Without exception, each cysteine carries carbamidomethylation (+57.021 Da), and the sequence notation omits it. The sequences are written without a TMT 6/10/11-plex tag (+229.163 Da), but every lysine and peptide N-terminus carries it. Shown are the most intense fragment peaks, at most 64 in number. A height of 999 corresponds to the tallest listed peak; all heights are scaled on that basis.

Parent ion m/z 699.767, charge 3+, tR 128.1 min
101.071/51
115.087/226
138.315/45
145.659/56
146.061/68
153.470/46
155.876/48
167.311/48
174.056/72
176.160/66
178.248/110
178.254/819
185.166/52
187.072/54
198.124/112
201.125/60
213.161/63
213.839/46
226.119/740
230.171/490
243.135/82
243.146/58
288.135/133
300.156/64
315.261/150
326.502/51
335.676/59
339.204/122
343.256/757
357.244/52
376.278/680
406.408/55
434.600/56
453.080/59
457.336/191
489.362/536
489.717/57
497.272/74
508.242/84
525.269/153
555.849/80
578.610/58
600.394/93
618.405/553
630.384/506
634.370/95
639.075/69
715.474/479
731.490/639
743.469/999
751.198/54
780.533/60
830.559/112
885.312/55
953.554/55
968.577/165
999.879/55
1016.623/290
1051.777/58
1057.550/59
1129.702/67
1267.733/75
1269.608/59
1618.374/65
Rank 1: IPW(kyn)IPQLGEVLEIK
Match confidence: 0.90
Modified residues: oxidation to kynurenine on W3 | Matched intensity: 72% | Backbone bonds with an ion: 10 of 13 | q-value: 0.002 | Source protein: Beta-lactamase domain protein (Dhaf_2788, B8FX93) | Protein positions: 451-464 | Protein's organism: Desulfitobacterium hafniense | Observed mass: 2096.279 Da | Order not shown by the fragments: P2-W3, P5-Q6, G8-E9
Peaks accounted for:
101.071	immonium Q
185.166	VL-CO internal
187.072	GE internal
198.124	PQ-CO internal
213.161	VL internal
226.119	PQ internal
230.171	tag ion
243.135	LE internal
288.135	PW(kyn) internal
300.156	LGE internal
315.261	a(1)
339.204	IPQ internal
343.256	b(1)
357.244	y(4)-H2O^2
376.278	y(1)
489.362	y(2)
525.269	PQLGE internal
600.394	y(3)-H2O
618.405	y(3)
630.384	b(3)
715.474	a(4)
731.490	y(4)
743.469	b(4)
830.559	y(5)
968.577	b(6)
1016.623	y(7)
1129.702	y(8)
1267.733	b(9)

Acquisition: The biological source of the sample is Desulfitobacterium hafniense DCB-2. The digest was prepared with trypsin. Fragmentation by HCD; spectra measured on Orbitrap Fusion Lumos.